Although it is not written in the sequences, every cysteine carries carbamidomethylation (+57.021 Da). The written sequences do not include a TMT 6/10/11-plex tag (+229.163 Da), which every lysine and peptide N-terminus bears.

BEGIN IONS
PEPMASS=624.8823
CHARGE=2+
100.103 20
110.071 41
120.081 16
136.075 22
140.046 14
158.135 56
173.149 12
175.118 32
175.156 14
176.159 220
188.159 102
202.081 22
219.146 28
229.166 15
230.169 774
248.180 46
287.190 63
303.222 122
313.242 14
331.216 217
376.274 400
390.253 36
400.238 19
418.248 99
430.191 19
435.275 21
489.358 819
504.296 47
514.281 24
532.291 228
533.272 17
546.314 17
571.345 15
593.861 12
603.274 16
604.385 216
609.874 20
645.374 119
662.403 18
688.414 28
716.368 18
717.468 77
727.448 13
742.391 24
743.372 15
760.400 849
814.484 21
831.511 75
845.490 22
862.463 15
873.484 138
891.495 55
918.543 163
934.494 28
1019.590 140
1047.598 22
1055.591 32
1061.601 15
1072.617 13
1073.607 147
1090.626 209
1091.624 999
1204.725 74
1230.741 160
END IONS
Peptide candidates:
- TSNIDIK: 0.90
- TSNLDLK: 0.10
Leucine and isoleucine cannot be told apart here.
Modifications: only the fixed ones; Calculated monoisotopic mass: 1247.7491 Da; Precursor error: +0.8 ppm; Explained intensity: 62%
Fragment ions (top candidate): {"y1": 376.274, "y2": 489.358, "y3": 604.385, "y4": 717.468, "y5": 831.511, "y6": 918.543, "b1": 331.216, "b2": 418.248, "b3": 532.291, "b4": 645.374, "b5": 760.400, "b6": 873.484, "y5-17": 814.484, "b2-18": 400.238, "b3-18": 514.281, "b5-18": 742.391, "b5-17": 743.372, "a1": 303.222, "a2": 390.253, "a3": 504.296, "a6": 845.490, "SN internal": 202.081, "SNID internal": 430.191, "intact tag": 230.169}

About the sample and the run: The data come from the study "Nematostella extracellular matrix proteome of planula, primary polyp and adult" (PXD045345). Taxonomy: Nematostella vectensis. Sample details: material: decellularized mesoglea (extracellular matrix). The digestion used trypsin. Instrument for these spectra: Q Exactive.